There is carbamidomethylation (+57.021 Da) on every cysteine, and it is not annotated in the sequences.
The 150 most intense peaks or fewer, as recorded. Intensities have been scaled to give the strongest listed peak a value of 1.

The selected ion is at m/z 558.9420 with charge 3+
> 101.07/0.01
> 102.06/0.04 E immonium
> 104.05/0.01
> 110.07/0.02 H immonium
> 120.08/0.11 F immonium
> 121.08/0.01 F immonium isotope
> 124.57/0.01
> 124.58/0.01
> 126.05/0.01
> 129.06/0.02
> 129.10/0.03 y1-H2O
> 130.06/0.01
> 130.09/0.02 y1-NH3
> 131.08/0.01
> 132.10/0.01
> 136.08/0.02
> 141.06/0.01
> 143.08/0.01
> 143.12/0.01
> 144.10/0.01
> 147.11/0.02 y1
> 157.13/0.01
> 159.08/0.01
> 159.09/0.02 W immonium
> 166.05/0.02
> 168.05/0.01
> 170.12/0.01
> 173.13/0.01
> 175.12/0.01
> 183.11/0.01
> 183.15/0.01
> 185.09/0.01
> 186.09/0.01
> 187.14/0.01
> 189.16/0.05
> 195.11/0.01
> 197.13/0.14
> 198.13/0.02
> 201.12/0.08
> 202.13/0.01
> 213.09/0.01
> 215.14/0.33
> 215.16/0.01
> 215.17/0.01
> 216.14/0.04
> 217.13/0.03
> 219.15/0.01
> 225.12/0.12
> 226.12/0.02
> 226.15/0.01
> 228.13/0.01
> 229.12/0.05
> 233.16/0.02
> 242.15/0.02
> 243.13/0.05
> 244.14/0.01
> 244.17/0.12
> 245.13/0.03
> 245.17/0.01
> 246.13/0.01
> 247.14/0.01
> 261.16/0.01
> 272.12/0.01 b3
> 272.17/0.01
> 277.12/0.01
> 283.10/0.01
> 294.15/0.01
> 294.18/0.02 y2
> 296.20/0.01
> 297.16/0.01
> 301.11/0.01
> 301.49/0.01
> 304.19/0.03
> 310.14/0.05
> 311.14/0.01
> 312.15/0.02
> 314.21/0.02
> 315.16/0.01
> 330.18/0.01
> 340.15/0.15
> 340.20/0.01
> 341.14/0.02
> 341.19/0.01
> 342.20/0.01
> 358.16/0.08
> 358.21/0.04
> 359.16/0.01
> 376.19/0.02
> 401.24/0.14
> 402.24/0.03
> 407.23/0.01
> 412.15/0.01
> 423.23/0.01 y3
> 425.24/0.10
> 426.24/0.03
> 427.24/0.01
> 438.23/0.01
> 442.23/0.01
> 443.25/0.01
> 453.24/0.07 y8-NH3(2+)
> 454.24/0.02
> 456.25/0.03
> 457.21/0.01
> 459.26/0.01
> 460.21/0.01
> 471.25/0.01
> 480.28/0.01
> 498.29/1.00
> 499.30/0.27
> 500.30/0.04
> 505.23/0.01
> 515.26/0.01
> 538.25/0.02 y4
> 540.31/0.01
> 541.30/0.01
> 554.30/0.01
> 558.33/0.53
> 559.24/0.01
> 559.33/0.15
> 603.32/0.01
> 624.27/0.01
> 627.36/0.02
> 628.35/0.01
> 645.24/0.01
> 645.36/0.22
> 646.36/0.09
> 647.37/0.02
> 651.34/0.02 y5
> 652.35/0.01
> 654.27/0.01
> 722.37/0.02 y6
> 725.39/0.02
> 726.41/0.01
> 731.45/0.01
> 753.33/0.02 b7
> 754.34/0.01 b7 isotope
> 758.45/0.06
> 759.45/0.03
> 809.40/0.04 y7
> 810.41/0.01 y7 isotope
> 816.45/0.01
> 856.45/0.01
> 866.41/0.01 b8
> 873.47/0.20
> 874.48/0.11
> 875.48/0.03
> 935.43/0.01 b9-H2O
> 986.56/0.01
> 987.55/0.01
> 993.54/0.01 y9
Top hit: VDGHSWALSAIDEFK [good, 90%]
Chemical formula: C76H111N19O24 | Calculated mass: 1673.8049 Da | Precursor mass error: -0.5 ppm | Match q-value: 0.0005 | From protein: Nuclear pore complex protein Nup155 (NUP155, F1NPS0) | Protein positions: 447-461 | Neutral mass: 1673.804 Da | Order not fixed by the main ion series: V1-G3, H4-W6

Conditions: A survey of the proteomes of about 100 taxonomically diverse organisms from all kingdoms of life (bacteria, archaea, protists, fungi, plants, animals), measured with one standardized workflow using a microstructured chromatography column. Eukaryotic digests were split into 8 high-pH reversed-phase fractions, while prokaryotes were measured as single runs. The data are used to compare proteome composition across species and to train peptide property prediction. Experimental condition: organism: Gallus gallus; fraction: high-pH fraction 7. Peptides were generated by digestion with trypsin. The instrument in this experiment was Q Exactive; ions were fragmented by HCD.